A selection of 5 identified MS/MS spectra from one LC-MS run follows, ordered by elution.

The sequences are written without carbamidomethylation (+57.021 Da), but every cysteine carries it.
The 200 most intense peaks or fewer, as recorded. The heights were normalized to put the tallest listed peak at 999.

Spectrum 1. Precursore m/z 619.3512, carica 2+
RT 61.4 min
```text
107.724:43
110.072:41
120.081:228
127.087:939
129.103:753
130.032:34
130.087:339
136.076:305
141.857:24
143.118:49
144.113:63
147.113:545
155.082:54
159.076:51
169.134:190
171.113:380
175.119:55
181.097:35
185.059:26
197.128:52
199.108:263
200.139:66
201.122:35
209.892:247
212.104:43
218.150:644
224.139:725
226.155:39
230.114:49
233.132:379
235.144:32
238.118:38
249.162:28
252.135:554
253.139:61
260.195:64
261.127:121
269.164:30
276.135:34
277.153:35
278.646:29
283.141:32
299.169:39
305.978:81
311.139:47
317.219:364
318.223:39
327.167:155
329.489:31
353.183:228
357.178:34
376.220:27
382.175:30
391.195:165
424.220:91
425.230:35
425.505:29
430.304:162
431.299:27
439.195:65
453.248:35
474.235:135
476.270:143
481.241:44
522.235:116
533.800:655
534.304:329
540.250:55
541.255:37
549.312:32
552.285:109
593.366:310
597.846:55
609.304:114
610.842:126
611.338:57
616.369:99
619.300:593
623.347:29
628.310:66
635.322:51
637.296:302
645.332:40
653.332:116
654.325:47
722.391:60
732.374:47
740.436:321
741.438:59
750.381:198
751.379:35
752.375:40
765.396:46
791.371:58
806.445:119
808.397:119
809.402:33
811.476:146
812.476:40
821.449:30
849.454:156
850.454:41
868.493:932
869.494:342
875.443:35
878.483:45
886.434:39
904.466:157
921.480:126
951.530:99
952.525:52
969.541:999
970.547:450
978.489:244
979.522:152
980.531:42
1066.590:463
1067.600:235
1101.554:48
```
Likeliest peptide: [Carbamyl]-KPTGAFYIVAK, highly likely, 85%
Mass error: +1.0 ppm
Bond coverage: 10 of 10
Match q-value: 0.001
Protein: Aminotransferase (aspB, Q18BK6)
Species: Clostridioides difficile
Observed mass: 1236.688 Da
Peak assignments: y1 (147.11), y2 (218.15), y3 (317.22), y4 (430.30), y5 (593.37), y6 (740.44), y7 (811.48), y8 (868.49), y9 (969.54), y10 (1066.59), y10²⁺ (533.80), b2 (269.16), b6 (645.33), b7 (808.40), b8 (921.48), y1-H2O (129.10), y1-NH3 (130.09), y2-H2O (200.14), y2-NH3 (201.12), y9-H2O (951.53), y9-H2O²⁺ (476.27), b2-NH3 (252.14), b3-NH3 (353.18), b5-NH3 (481.24), b6-NH3 (628.31), b7-NH3 (791.37), b8-NH3 (904.47), a1 (144.11), prec-NH3²⁺ (610.84), VA-CO internal (143.12), TG internal (159.08), VA internal (171.11), PT-H2O internal (181.10), PT internal (199.11), TGA-H2O internal (212.10), TGA internal (230.11), YI-CO internal (249.16), GAF internal (276.14), YI internal (277.15), FY internal (311.14), PTGA internal (327.17), AFY internal (382.18), FYI internal (424.22), GAFY internal (439.20), PTGAF internal (474.24), PTGAFY internal (637.30), Imm-F (120.08), Imm-Y (136.08), b2-NH3 13C (253.14), y3 13C (318.22), y10²⁺ 13C (534.30), prec-NH3²⁺ 13C (611.34), y6 13C (741.44), b7 13C (809.40), y7 13C (812.48), y8 13C (869.49), y9 13C (970.55), y10 13C (1067.60)

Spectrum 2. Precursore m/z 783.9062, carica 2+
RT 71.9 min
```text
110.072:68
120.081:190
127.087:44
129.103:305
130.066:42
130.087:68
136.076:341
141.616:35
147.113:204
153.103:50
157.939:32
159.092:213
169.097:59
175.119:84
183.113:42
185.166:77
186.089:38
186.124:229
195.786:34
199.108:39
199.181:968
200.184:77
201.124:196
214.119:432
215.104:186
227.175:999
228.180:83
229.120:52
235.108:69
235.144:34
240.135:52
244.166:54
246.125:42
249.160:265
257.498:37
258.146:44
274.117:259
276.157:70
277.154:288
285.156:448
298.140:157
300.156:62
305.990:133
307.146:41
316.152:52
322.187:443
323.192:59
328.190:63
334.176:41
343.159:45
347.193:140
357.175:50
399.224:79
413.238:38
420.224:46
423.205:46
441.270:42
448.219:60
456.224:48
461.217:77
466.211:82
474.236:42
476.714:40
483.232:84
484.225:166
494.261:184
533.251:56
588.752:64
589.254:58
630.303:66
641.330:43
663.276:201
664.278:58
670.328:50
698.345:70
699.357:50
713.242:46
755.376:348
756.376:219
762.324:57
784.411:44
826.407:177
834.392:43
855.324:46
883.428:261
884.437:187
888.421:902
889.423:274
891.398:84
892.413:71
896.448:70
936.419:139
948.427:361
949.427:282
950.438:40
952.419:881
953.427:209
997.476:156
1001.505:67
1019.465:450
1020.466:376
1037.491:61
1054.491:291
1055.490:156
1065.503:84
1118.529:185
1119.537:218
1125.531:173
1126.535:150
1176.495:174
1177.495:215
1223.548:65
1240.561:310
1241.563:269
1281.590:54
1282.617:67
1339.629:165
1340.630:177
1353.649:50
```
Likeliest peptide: ILVDAGNGAGGFFAEK with an M+1 precursor, almost certain, 99%
Bond coverage: 14 of 15
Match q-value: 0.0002
Protein: Phosphohexomutase (CD630_23180, Q185J2)
Species: Clostridioides difficile
Observed mass: 1565.798 Da (M+1 peak)
Peak assignments: y1 (147.11), y2 (276.16), y3 (347.19), y4 (494.26), y5 (641.33), y6 (698.35), y7 (755.38), y8 (826.41), y9 (883.43), y10 (997.48), y11 (1054.49), y12 (1125.53), y13 (1240.56), y14 (1339.63), b2 (227.18), b4 (441.27), y1-H2O (129.10), y1-NH3 (130.09), y2-H2O (258.15), y13-NH3 (1223.55), a2 (199.18), GAG internal (186.09), LVD internal (328.19), VDAG internal (343.16), LVDA internal (399.22), GFFA internal (423.21), Imm-F (120.08), a2 13C (200.18), b2 13C (228.18), y7 13C (756.38), y9 13C (884.44), y11 13C (1055.49), y12 13C (1126.54), y13 13C (1241.56), y14 13C (1340.63)

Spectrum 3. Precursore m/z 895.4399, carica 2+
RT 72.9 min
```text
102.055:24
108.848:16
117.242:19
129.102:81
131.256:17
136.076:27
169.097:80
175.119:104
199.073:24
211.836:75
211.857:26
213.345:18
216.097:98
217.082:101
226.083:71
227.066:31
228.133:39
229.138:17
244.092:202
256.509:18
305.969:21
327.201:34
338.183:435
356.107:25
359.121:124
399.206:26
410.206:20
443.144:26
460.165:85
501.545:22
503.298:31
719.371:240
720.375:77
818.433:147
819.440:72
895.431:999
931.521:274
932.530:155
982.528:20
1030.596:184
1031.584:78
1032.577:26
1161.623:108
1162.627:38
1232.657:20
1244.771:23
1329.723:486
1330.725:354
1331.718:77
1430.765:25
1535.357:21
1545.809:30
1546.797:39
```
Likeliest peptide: NEDTPAMVLVSEQSIR with an M+1 precursor, almost certain, 99%
Bond coverage: 11 of 15
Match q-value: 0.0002
Protein: Heat shock protein 90 (Heat shock protein HtpG)(High temperature protein G) (htpG, Q18D10)
Species: Clostridioides difficile
Observed mass: 1788.865 Da (M+1 peak)
Peak assignments: y1 (175.12), y4 (503.30), y6 (719.37), y7 (818.43), y8 (931.52), y9 (1030.60), y10 (1161.62), y11 (1232.66), y12 (1329.72), y13 (1430.77), y14 (1545.81), b2 (244.09), b3 (359.12), b4 (460.17), b2-H2O (226.08), b2-NH3 (227.07), b4-NH3 (443.14), a2 (216.10), PA internal (169.10), DT-H2O internal (199.07), DT internal (217.08), PAMV internal (399.21), Imm-E (102.06), y6 13C (720.38), y7 13C (819.44), y8 13C (932.53), y10 13C (1162.63), y12 13C (1330.73), y12 13C2 (1331.72)

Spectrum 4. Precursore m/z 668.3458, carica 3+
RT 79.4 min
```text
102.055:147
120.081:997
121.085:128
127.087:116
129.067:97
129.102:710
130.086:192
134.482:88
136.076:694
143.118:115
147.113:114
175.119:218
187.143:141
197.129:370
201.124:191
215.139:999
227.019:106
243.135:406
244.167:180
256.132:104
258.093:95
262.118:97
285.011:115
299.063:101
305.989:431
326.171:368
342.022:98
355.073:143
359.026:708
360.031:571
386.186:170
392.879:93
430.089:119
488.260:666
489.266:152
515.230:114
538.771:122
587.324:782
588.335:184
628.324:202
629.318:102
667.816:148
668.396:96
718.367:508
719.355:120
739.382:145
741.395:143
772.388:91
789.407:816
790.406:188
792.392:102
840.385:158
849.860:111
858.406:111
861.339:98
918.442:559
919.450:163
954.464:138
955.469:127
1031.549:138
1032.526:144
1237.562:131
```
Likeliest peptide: EITPCKEIIEAMVNQAR with an M+1 precursor, almost certain, 99%
Bond coverage: 9 of 16
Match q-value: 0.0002
Protein: Probable nitronate monooxygenase (fabK, Q18B39)
Species: Clostridioides difficile
Observed mass: 2002.016 Da (M+1 peak)
Peak assignments: y1 (175.12), y4 (488.26), y5 (587.32), y6 (718.37), y7 (789.41), y8 (918.44), y9 (1031.55), b2 (243.14), b7 (858.41), y7-NH3 (772.39), y11-H2O²⁺ (628.32), b3-H2O (326.17), b7-H2O (840.39), b8-NH3 (954.46), a1 (102.06), a2 (215.14), PC internal (258.09), PCK internal (386.19), PCKE internal (515.23), PCKEII internal (741.40), y4 13C (489.27), y7 13C (790.41), y8 13C (919.45), b8-NH3 13C (955.47)

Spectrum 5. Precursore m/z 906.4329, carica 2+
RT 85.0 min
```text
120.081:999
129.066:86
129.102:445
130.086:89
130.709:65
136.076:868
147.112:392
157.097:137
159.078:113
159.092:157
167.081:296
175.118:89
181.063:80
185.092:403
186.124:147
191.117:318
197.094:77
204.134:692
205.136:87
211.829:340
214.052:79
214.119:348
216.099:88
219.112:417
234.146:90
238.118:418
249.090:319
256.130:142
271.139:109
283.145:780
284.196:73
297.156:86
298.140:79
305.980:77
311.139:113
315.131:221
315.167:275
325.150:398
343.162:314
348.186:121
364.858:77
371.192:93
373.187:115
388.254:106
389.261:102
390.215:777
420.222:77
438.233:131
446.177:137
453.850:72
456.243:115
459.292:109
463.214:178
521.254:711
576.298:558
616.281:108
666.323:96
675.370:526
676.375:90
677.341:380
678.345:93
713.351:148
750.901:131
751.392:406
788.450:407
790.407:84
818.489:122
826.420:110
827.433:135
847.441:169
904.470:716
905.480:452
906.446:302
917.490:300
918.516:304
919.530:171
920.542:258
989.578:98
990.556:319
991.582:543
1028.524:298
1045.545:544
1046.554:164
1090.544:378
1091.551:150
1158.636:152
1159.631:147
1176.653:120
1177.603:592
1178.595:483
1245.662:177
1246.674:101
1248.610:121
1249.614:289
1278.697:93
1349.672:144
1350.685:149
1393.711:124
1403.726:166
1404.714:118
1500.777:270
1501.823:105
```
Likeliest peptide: VNTM[Oxidation]TASWGGLGVMWGK with an M+1 precursor, almost certain, 99%
Bond coverage: 13 of 16
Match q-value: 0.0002
Protein: Flavin reductase like domain-containing protein (CD630_21210, Q185R1)
Species: Clostridioides difficile
Observed mass: 1810.851 Da (M+1 peak)
Peak assignments: y1 (147.11), y2 (204.13), y3 (390.22), y4 (521.25), y6 (677.34), y8 (847.44), y9 (904.47), y10 (1090.54), y11 (1177.60), y12 (1248.61), y13 (1349.67), b2 (214.12), b3 (315.17), y1-H2O (129.10), y1-NH3 (130.09), y3-NH3 (373.19), y13-H2O²⁺ (666.32), b2-NH3 (197.09), b3-H2O (297.16), b3-NH3 (298.14), b6-H2O (616.28), a2 (186.12), Imm-W (159.09), y2 13C (205.14), y6 13C (678.35), y9 13C (905.48), y10 13C (1091.55), y12 13C (1249.61), y13 13C (1350.69)

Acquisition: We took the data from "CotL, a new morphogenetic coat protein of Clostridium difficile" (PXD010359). The biological material was derived from Clostridioides difficile 630. Experimental condition: strain: 630; material: spores; extract: total spore proteins, urea 8 M. Digestion was done with trypsin. Which instrument and fragmentation? Q Exactive HF and HCD.